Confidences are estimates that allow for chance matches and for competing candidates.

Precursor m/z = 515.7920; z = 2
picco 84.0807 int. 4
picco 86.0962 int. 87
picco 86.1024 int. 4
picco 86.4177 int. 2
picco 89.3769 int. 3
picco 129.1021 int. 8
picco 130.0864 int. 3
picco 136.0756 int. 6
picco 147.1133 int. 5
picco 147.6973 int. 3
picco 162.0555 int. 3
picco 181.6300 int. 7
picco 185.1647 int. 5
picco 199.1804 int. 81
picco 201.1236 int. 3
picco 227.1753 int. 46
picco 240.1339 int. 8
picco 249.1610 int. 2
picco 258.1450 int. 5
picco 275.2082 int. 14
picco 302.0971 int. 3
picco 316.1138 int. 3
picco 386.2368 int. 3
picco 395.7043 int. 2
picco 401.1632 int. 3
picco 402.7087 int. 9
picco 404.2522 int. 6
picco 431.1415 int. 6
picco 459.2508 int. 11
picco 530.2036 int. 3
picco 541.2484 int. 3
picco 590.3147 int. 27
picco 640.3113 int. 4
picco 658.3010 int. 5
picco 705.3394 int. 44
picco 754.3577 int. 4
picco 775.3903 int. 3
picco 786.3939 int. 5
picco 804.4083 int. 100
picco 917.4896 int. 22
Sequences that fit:
- ILVDGEEKK: 99%
Molecular formula: C45H79N11O16 | Monoisotopic mass: 1029.5706 Da | Intensity explained: 87% | Bonds covered: 7 of 8 | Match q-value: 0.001 | Precursor neutral mass: 1029.569 Da | Residues whose order the peaks leave open: G5-E6
Marked peaks: 84.0807 -> imm. K-NH3 | 86.0962 -> imm. L/I | 129.1021 -> y1-H2O+ | 130.0864 -> y1-NH3+ | 147.1133 -> y1+ | 199.1804 -> a2+ | 227.1753 -> b2+ | 258.1450 -> y4-H2O++ | 275.2082 -> y2+ | 302.0971 -> internal DGE | 316.1138 -> internal GEE | 386.2368 -> y3-H2O+ | 402.7087 -> y7++ | 404.2522 -> y3+ | 431.1415 -> internal DGEE | 459.2508 -> y8++ | 590.3147 -> y5+ | 705.3394 -> y6+ | 786.3939 -> y7-H2O+ | 804.4083 -> y7+ | 917.4896 -> y8+

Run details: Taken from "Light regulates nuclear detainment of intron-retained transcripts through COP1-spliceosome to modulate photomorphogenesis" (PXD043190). The sample originates from Arabidopsis thaliana. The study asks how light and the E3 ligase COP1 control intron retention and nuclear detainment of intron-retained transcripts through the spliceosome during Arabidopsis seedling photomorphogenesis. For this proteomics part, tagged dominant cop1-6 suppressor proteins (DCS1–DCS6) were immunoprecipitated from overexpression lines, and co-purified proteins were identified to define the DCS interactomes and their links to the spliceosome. Recorded for this sample: genotype: DCS1 overexpression (YFP tag); treatment: immunoprecipitation bait DCS1 (YFP tag). Proteolysis was carried out with trypsin. The spectra come from Orbitrap Fusion, and fragmentation was by HCD.